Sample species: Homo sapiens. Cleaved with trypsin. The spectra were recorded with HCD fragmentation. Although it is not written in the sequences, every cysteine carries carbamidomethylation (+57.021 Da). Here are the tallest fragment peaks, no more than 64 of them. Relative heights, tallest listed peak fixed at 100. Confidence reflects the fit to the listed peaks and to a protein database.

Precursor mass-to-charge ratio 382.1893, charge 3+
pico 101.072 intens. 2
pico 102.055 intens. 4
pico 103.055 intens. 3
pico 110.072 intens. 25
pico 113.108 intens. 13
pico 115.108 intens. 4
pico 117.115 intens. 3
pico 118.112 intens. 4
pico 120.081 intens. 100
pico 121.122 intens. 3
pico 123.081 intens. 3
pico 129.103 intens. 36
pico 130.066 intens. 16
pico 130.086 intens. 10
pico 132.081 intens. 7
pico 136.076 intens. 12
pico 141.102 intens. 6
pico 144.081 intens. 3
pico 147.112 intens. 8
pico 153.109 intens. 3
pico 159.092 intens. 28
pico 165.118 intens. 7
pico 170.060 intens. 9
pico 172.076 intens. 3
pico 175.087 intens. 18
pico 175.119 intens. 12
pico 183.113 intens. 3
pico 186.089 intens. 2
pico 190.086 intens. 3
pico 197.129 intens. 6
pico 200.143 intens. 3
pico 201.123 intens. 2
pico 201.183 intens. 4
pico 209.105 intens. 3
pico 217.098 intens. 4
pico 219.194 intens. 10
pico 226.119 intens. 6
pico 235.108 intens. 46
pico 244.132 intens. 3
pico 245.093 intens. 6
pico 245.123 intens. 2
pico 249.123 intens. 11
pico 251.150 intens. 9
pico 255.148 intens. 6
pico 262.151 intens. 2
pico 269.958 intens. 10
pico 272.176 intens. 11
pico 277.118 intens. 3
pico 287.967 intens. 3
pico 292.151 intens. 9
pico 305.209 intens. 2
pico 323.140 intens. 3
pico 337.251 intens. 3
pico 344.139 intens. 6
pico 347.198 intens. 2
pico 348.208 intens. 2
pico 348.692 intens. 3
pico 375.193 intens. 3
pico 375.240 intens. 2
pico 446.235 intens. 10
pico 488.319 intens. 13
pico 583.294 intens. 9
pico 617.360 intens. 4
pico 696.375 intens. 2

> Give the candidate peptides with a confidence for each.
- DFWLHANNK: 98%

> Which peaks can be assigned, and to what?
imm H 110.07; imm F 120.08; y1-H2O 129.10; y1-NH3 130.09; y1 147.11; imm W 159.09; int HA 209.11; a2 235.11; y2-NH3 244.13; b2-H2O 245.09; int LH 251.15; y5++ 292.15; y6++ 348.69; y3 375.19; y4 446.24; y5 583.29; y6 696.38

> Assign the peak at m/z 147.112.
The signal at m/z 147.112 is annotated y1: the last residue (K), charge 1+.

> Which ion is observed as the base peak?
Peak m/z 120.081 -> imm F: the immonium ion of phenylalanine.